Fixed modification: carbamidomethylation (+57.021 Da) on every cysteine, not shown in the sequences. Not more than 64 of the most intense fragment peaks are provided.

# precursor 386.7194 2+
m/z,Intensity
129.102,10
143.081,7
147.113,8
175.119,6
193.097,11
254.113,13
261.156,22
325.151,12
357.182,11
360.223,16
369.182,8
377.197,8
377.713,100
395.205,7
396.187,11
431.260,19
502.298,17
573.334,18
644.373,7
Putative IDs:
1) QAAAAVGGK (confidence 0.99)
Theoretical neutral mass: 771.4239 Da
Precursor mass error: +0.4 ppm
Explained intensity: 86%
Measured neutral mass: 771.424 Da
Order not fixed by the main ion series: none
Fragment matches: 129.102 = y_1-H2O; 143.081 = int(AA); 147.113 = y_1; 254.113 = b_3-NH3; 261.156 = y_3; 325.151 = b_4-NH3; 360.223 = y_4; 377.713 = precursor-H2O^2+; 395.205 = b_5-H2O; 396.187 = b_5-NH3; 431.260 = y_5; 502.298 = y_6; 573.334 = y_7; 644.373 = y_8

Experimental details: Experimental condition: material: biological traces on historical clothing; extract: SDS-PAGE single band, trypsin digest. The protease used was trypsin. These spectra were measured on Orbitrap Astral.